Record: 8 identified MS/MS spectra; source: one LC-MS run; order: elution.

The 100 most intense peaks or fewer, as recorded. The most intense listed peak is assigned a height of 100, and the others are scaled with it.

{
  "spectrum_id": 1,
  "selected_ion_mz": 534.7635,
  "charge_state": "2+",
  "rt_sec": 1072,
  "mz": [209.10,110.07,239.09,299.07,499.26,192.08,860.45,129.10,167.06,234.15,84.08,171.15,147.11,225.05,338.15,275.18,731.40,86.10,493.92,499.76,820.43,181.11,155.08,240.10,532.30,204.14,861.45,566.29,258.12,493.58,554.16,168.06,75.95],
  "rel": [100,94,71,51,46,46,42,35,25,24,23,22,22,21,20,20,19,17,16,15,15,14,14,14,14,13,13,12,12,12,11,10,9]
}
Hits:
#1 AHEAQWAAGK	99%
Modified residues: none
Calculated mass: 1067.5148 Da
Taxon: Escherichia coli
Stretches of unproven order: A4-Q5, W6-A7
Fragment matches:
  147.11 y1
  204.14 y2
  275.18 y3
  532.30 y5
  731.40 y7
  860.45 y8
  499.26 y9^2
  209.10 b2
  338.15 b3
  129.10 y1-H2O
  181.11 a2
  84.08 immonium K-NH3
  110.07 immonium H
  499.76 y9^2+i
  861.45 y8+i

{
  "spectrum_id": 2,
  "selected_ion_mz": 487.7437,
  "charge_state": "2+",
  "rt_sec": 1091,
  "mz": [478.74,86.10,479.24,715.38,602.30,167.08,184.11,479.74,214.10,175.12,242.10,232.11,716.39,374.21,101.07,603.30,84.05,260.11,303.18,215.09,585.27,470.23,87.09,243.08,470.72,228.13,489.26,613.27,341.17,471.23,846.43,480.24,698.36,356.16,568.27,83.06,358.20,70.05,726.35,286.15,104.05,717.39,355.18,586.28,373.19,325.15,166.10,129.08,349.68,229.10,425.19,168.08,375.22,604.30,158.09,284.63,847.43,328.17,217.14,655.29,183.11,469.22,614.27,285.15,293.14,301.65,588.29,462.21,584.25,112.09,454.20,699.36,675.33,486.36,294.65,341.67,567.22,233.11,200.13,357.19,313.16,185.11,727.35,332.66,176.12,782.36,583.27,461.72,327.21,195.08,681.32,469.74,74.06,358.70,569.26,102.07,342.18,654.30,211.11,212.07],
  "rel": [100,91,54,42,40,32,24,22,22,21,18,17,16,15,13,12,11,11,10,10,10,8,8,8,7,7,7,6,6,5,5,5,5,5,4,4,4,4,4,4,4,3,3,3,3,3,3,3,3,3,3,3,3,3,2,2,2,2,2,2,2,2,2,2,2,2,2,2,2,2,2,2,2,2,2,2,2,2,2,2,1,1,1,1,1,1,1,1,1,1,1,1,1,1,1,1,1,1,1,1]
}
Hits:
#1 QMLNNAQR	99%
Modified residues: none
Calculated mass: 973.4763 Da
Taxon: Escherichia coli
Stretches of unproven order: none
Fragment matches:
  175.12 y1
  303.18 y2
  374.21 y3
  602.30 y5
  301.65 y5^2
  715.38 y6
  358.20 y6^2
  846.43 y7
  260.11 b2
  373.19 b3
  158.09 y1-NH3
  286.15 y2-NH3
  357.19 y3-NH3
  585.27 y5-NH3
  293.14 y5-NH3^2
  698.36 y6-NH3
  349.68 y6-NH3^2
  242.10 b2-H2O
  243.08 b2-NH3
  355.18 b3-H2O
  356.16 b3-NH3
  469.22 b4-H2O
  583.27 b5-H2O
  584.25 b5-NH3
  654.30 b6-H2O
  655.29 b6-NH3
  782.36 b7-H2O
  101.07 a1
  232.11 a2
  478.74 p-H2O^2
  228.13 internal LN
  342.18 internal LNN
  86.10 immonium L/I
  104.05 immonium M
  112.09 immonium R-NH3
  102.07 a1+i
  176.12 y1+i
  233.11 a2+i
  358.70 y6^2+i
  375.22 y3+i
  479.24 p-H2O^2+i
  479.74 p-H2O^2+2i
  480.24 p-H2O^2+3i
  586.28 y5-NH3+i
  603.30 y5+i
  604.30 y5+2i
  699.36 y6-NH3+i
  716.39 y6+i
  717.39 y6+2i
  847.43 y7+i

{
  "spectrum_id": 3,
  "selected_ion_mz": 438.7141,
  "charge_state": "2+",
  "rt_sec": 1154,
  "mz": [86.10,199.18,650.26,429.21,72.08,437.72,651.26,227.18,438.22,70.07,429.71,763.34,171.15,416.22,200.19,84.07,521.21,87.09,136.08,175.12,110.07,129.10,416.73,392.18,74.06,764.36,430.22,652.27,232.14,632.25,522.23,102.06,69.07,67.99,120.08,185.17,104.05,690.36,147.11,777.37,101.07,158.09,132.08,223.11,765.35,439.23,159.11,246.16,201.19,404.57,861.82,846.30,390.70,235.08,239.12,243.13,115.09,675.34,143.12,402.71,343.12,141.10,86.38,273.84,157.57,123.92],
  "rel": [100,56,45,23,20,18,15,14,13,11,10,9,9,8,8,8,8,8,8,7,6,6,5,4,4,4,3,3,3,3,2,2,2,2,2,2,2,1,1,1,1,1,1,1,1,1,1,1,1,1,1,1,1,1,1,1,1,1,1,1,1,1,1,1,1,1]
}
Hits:
#1 IIEEC(cam)GR	99%
Modified residues: carbamidomethylation on C5
Calculated mass: 875.4171 Da
Taxon: Escherichia coli
Stretches of unproven order: none
Fragment matches:
  175.12 y1
  232.14 y2
  392.18 y3
  521.21 y4
  650.26 y5
  763.34 y6
  227.18 b2
  158.09 y1-NH3
  632.25 y5-H2O
  199.18 a2
  243.13 internal IE
  86.10 immonium L/I
  102.06 immonium E
  200.19 a2+i
  201.19 a2+2i
  651.26 y5+i
  652.27 y5+2i

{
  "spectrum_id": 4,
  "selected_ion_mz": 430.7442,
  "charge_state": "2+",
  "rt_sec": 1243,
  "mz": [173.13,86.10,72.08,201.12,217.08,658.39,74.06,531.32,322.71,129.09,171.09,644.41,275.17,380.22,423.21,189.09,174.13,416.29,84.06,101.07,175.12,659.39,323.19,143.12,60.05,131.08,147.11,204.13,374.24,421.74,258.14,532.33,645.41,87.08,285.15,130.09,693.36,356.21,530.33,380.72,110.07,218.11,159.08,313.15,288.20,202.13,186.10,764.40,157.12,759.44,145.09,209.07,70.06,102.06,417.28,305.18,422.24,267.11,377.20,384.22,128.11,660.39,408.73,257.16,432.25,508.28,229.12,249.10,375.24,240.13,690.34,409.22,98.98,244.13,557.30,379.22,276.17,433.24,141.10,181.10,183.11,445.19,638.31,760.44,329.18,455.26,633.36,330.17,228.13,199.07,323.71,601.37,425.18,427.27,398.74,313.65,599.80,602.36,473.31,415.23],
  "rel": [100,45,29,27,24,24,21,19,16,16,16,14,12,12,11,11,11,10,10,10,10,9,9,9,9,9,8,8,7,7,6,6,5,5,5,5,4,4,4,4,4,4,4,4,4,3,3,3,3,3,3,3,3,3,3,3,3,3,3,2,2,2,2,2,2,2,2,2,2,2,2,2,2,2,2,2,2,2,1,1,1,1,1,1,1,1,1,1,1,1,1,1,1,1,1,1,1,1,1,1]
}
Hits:
#1 TDIDKIR	98%
Modified residues: none
Calculated mass: 859.4763 Da
Taxon: Escherichia coli
Stretches of unproven order: none
Fragment matches:
  175.12 y1
  288.20 y2
  531.32 y4
  644.41 y5
  322.71 y5^2
  759.44 y6
  380.22 y6^2
  217.08 b2
  330.17 b3
  445.19 b4
  257.16 y4-H2O^2
  199.07 b2-H2O
  74.06 a1
  189.09 a2
  421.74 p-H2O^2
  86.10 immonium L/I
  380.72 y6^2+i
  422.24 p-H2O^2+i
  532.33 y4+i
  645.41 y5+i
  760.44 y6+i

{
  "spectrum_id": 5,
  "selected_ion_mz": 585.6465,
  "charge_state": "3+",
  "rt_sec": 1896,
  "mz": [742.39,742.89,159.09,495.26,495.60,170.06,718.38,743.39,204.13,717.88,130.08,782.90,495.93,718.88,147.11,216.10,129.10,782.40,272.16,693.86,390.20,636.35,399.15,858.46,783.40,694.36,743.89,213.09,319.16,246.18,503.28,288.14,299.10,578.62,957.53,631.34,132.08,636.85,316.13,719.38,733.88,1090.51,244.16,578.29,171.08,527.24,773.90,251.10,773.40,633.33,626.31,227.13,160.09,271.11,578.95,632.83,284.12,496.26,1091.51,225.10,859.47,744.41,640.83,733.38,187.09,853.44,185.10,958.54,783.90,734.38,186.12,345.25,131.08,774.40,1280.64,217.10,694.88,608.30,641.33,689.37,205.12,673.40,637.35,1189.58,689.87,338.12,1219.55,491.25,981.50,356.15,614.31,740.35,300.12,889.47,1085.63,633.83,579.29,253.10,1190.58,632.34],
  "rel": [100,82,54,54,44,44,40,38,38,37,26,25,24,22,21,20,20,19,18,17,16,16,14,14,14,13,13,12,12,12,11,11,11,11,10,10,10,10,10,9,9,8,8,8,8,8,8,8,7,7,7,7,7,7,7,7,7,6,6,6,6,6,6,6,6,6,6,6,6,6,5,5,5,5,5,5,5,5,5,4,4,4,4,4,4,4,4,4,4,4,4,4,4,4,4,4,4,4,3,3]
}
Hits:
#1 TGIPDADKVNIQIADGK	99%
Modified residues: none
Calculated mass: 1753.9210 Da
Taxon: Escherichia coli
Stretches of unproven order: T1-I3, A6-D7, N10-I11
Fragment matches:
  147.11 y1
  204.13 y2
  319.16 y3
  390.20 y4
  503.28 y5
  631.34 y6
  858.46 y8
  957.53 y9
  1085.63 y10
  636.35 y12^2
  693.86 y13^2
  742.39 y14^2
  495.26 y14^3
  129.10 y1-H2O
  614.31 y6-NH3
  733.38 y14-H2O^2
  733.88 y14-NH3^2
  284.12 internal PDA
  399.15 internal PDAD
  527.24 internal PDADK
  626.31 internal PDADKV
  495.60 y14^3+i
  495.93 y14^3+2i
  496.26 y14^3+3i
  632.34 y6+i
  636.85 y12^2+i
  637.35 y12^2+2i
  694.36 y13^2+i
  734.38 y14-NH3^2+i
  742.89 y14^2+i
  743.39 y14^2+2i
  743.89 y14^2+3i
  859.47 y8+i
  958.54 y9+i

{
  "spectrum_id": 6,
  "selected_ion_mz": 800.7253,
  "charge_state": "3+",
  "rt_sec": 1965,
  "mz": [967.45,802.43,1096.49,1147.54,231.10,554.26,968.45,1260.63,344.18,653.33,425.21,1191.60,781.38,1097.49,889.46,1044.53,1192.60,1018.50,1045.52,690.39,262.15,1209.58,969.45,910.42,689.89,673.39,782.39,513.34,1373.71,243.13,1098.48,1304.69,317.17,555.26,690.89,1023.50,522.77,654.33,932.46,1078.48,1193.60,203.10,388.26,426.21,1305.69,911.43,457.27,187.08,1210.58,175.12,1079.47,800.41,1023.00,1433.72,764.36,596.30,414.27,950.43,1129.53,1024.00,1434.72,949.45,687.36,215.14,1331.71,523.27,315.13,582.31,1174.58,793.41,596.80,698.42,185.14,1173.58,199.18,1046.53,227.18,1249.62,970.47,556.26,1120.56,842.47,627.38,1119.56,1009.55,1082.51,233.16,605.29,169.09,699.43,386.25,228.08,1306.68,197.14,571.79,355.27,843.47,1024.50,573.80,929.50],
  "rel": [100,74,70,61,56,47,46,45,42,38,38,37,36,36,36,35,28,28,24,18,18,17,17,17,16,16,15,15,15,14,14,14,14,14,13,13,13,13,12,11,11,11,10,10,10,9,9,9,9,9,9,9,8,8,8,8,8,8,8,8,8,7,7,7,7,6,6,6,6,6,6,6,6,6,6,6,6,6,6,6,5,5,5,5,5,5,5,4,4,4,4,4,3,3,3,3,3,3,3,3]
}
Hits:
#1 KATIVNAGSSDFLEGEQVEYSR	99%
Modified residues: none
Calculated mass: 2399.1605 Da
Taxon: Escherichia coli
Stretches of unproven order: K1-I4, G8-S9
Fragment matches:
  175.12 y1
  262.15 y2
  425.21 y3
  554.26 y4
  653.33 y5
  781.38 y6
  910.42 y7
  967.45 y8
  1096.49 y9
  1209.58 y10
  605.29 y10^2
  414.27 b4
  513.34 b5
  627.38 b6
  698.42 b7
  842.47 b9
  929.50 b10
  1044.53 b11
  522.77 b11^2
  1191.60 b12
  596.30 b12^2
  1304.69 b13
  1433.72 b14
  764.36 y6-NH3
  949.45 y8-H2O
  1078.48 y9-H2O
  1173.58 b12-H2O
  1174.58 b12-NH3
  215.14 internal TI
  243.13 internal LE
  315.13 internal GEQ
  523.27 b11^2+i
  555.26 y4+i
  556.26 y4+2i
  596.80 b12^2+i
  654.33 y5+i
  699.43 b7+i
  782.39 y6+i
  843.47 b9+i
  911.43 y7+i
  968.45 y8+i
  969.45 y8+2i
  1079.47 y9-H2O+i
  1097.49 y9+i
  1192.60 b12+i
  1193.60 b12+2i
  1210.58 y10+i
  1305.69 b13+i
  1434.72 b14+i

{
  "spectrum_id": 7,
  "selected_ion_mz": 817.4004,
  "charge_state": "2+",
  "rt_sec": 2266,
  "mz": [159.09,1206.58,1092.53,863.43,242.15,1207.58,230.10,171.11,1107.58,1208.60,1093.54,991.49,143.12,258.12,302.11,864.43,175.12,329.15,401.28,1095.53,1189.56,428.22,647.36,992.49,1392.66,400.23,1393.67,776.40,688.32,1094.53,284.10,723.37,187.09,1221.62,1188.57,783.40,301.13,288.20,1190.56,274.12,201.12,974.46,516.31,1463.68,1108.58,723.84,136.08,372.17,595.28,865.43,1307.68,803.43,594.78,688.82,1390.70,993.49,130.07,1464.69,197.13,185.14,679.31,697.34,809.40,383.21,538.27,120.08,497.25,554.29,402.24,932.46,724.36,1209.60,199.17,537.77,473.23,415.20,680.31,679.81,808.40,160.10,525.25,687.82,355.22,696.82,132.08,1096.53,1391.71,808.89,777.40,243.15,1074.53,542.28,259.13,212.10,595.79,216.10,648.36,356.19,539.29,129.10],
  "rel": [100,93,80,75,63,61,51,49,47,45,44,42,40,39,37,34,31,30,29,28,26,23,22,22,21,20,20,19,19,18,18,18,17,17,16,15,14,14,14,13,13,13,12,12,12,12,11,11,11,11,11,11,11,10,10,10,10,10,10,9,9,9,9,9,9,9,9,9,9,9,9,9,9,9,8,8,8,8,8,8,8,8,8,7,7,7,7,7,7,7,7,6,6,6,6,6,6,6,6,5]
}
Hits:
#1 GIAWNTQSEMDLLR	99%
Modified residues: none
Calculated mass: 1632.7930 Da
Taxon: Escherichia coli
Stretches of unproven order: G1-I2, D11-L12
Fragment matches:
  175.12 y1
  288.20 y2
  516.31 y4
  647.36 y5
  776.40 y6
  863.43 y7
  991.49 y8
  1092.53 y9
  1206.58 y10
  1392.66 y11
  696.82 y11^2
  1463.68 y12
  171.11 b2
  242.15 b3
  428.22 b4
  974.46 y8-NH3
  537.77 y9-H2O^2
  1188.57 y10-H2O
  1189.56 y10-NH3
  594.78 y10-H2O^2
  595.28 y10-NH3^2
  687.82 y11-H2O^2
  688.32 y11-NH3^2
  723.84 y12-NH3^2
  525.25 b5-NH3
  143.12 a2
  400.23 a4
  808.40 p-H2O^2
  216.10 internal NT
  258.12 internal AW
  301.13 internal WN
  372.17 internal AWN
  159.09 immonium W
  160.10 immonium W+i
  259.13 internal AW+i
  538.27 y9-H2O^2+i
  595.79 y10-NH3^2+i
  648.36 y5+i
  688.82 y11-NH3^2+i
  777.40 y6+i
  808.89 p-H2O^2+i
  809.40 p-H2O^2+2i
  864.43 y7+i
  865.43 y7+2i
  992.49 y8+i
  993.49 y8+2i
  1093.54 y9+i
  1094.53 y9+2i
  1190.56 y10-NH3+i
  1207.58 y10+i
  1393.67 y11+i
  1464.69 y12+i

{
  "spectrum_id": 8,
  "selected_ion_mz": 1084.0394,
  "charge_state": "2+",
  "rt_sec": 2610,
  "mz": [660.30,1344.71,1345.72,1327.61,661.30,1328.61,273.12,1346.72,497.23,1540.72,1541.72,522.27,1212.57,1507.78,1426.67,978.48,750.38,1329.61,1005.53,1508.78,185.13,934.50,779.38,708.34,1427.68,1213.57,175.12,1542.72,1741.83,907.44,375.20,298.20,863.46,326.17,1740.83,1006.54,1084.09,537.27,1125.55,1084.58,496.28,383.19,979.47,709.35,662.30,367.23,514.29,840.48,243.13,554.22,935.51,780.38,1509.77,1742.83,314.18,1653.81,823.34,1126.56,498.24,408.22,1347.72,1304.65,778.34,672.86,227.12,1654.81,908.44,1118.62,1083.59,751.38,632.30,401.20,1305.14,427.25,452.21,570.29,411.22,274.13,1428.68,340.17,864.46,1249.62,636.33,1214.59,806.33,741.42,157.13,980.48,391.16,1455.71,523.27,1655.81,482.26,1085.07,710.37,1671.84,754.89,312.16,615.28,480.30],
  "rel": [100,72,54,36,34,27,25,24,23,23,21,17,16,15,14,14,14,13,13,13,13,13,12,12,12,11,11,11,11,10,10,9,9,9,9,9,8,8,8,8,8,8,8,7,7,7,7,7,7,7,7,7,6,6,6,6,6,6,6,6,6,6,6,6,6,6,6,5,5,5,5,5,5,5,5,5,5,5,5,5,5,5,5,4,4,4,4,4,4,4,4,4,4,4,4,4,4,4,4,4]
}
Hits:
#1 IALESLNVDSFAQAWFAER	99%
Modified residues: none
Calculated mass: 2166.0746 Da
Taxon: Escherichia coli
Stretches of unproven order: I1-A2, L3-E4, A17-E18
Fragment matches:
  175.12 y1
  375.20 y3
  522.27 y4
  708.34 y5
  779.38 y6
  907.44 y7
  978.48 y8
  1125.55 y9
  1212.57 y10
  1327.61 y11
  1426.67 y12
  1540.72 y13
  1653.81 y14
  1740.83 y15
  185.13 b2
  514.29 b5
  741.42 b7
  840.48 b8
  496.28 b5-H2O
  401.20 internal ALES
  523.27 y4+i
  709.35 y5+i
  780.38 y6+i
  908.44 y7+i
  1126.56 y9+i
  1213.57 y10+i
  1328.61 y11+i
  1329.61 y11+2i
  1427.68 y12+i
  1428.68 y12+2i
  1541.72 y13+i
  1542.72 y13+2i
  1654.81 y14+i
  1655.81 y14+2i
  1741.83 y15+i
  1742.83 y15+2i

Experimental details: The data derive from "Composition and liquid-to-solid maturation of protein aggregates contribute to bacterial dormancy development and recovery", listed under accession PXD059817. Origin (species): Escherichia coli. Conditions of this sample: material: cells; extract: insoluble protein aggregates (detergent-washed pellet). Proteolytic enzyme: trypsin. The measurements were made on Q Exactive HF.